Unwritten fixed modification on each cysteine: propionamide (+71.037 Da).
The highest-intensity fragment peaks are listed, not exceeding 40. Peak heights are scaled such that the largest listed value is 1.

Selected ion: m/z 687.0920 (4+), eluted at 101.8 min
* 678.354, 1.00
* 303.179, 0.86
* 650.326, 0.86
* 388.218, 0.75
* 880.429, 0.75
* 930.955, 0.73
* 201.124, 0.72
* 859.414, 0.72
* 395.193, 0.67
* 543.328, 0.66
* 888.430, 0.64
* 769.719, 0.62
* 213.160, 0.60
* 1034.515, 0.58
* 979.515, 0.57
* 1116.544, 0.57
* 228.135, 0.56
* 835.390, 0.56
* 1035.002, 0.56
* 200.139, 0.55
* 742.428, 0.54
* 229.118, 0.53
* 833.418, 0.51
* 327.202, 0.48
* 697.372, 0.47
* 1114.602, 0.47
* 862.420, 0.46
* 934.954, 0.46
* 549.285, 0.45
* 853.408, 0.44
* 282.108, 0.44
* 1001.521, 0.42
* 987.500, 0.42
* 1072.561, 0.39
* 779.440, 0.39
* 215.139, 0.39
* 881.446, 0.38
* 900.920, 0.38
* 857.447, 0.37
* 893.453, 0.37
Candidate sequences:
- VAGTWYSLAMAASDISLLDAQSAPLR with a potassium ion in place of a proton (+37.956 Da) (unlocalised) | tentative
Marked peaks:
* 678.354, 1.00 (n/a)
* 303.179, 0.86 (n/a)
* 650.326, 0.86 (n/a)
* 388.218, 0.75 (n/a)
* 880.429, 0.75 (n/a)
* 930.955, 0.73 (n/a)
* 201.124, 0.72 (n/a)
* 859.414, 0.72 (n/a)
* 395.193, 0.67 (n/a)
* 543.328, 0.66 (y5)
* 888.430, 0.64 (n/a)
* 769.719, 0.62 (n/a)
* 213.160, 0.60 (n/a)
* 1034.515, 0.58 (y20^2+)
* 979.515, 0.57 (n/a)
* 1116.544, 0.57 (n/a)
* 228.135, 0.56 (b3)
* 835.390, 0.56 (n/a)
* 1035.002, 0.56 (n/a)
* 200.139, 0.55 (a3)
* 742.428, 0.54 (y7)
* 229.118, 0.53 (n/a)
* 833.418, 0.51 (y16^2+)
* 327.202, 0.48 (n/a)
* 697.372, 0.47 (n/a)
* 1114.602, 0.47 (n/a)
* 862.420, 0.46 (n/a)
* 934.954, 0.46 (n/a)
* 549.285, 0.45 (n/a)
* 853.408, 0.44 (n/a)
* 282.108, 0.44 (n/a)
* 1001.521, 0.42 (n/a)
* 987.500, 0.42 (n/a)
* 1072.561, 0.39 (n/a)
* 779.440, 0.39 (n/a)
* 215.139, 0.39 (n/a)
* 881.446, 0.38 (n/a)
* 900.920, 0.38 (n/a)
* 857.447, 0.37 (y8)
* 893.453, 0.37 (n/a)

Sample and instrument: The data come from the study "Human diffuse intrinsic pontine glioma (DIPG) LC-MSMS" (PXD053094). Sample source (organism): Homo sapiens. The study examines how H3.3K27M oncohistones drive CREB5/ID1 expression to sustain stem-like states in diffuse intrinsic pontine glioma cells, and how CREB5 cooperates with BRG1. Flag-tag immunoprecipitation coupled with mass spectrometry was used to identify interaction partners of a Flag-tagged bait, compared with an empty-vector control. Sample conditions: material: anti-Flag immunoprecipitate from whole-cell lysate; extract: Flag affinity pull-down, SDS-PAGE gel bands. For digestion, trypsin was used. The mass spectrometer used was Q Exactive HF, with HCD as the fragmentation method.